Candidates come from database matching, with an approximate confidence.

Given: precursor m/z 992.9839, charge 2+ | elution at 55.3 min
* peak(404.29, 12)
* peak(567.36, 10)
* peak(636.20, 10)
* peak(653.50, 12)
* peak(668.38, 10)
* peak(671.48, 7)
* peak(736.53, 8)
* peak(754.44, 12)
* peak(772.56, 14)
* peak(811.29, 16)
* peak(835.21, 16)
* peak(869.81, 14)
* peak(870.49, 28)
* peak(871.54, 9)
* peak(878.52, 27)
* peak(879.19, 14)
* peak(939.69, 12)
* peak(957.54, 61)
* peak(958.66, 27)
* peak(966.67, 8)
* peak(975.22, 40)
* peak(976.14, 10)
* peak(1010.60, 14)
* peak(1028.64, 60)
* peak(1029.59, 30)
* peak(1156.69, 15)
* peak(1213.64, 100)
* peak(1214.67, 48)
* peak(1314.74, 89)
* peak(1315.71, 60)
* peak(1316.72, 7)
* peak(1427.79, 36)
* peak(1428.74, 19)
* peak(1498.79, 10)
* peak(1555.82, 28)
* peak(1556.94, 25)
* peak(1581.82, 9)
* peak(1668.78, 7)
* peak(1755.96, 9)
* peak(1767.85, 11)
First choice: TQSLGALTGQASSDTYWAK 99%
Modified residues: none
Monoisotopic mass: 1983.9538 Da
Error: -0.3 ppm
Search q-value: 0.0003
Protein: Protein-export membrane protein SecG (SAMN02745229_00294, A0A1M5QFD8)
Location: 31-49
Neutral mass: 1983.953 Da
Order taken from the database: T1-Q2, Q10-A11, S13-D14, A18-K19
Matched peaks:
| m/z | ion |
|---|---|
| 404.29 | y3 |
| 567.36 | y4 |
| 653.50 | b7-H2O |
| 668.38 | y5 |
| 671.48 | b7 |
| 754.44 | b8-H2O |
| 772.56 | b8 |
| 835.21 | y16++ |
| 870.49 | y7 |
| 871.54 | y7 iso1 |
| 878.52 | y17++ |
| 957.54 | y8 |
| 958.66 | y8 iso1 |
| 1010.60 | b11-H2O or y9-H2O |
| 1028.64 | y9 or b11 |
| 1156.69 | y10 |
| 1213.64 | y11 |
| 1214.67 | y11 iso1 |
| 1314.74 | y12 |
| 1315.71 | y12 iso1 |
| 1427.79 | y13 |
| 1428.74 | y13 iso1 |
| 1498.79 | y14 |
| 1555.82 | y15 |
| 1556.94 | y15 iso1 |
| 1581.82 | b16 |
| 1668.78 | y16 |
| 1755.96 | y17 |
| 1767.85 | b17 |

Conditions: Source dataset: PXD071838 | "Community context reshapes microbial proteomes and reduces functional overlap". The proteins were cleaved with trypsin. Note that fragmentation was by CID. The fragment scans are low resolution (about ±0.5 m/z).